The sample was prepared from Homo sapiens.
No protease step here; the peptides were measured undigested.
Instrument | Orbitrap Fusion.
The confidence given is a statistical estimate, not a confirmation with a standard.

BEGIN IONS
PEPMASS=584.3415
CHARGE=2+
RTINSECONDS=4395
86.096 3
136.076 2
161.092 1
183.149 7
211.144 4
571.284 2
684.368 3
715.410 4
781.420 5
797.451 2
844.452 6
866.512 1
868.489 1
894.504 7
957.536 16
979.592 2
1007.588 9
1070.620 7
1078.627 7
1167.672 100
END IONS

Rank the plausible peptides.
PLLEGRDLLAA (0.99)

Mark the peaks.
86.096: immonium L/I, 161.092: y2, 183.149: a2, 211.144: b2, 715.410: y7, 781.420: b7, 844.452: y8, 866.512: a8, 894.504: b8, 957.536: y9, 979.592: a9, 1007.588: b9, 1070.620: y10, 1078.627: b10, 1167.672: precursor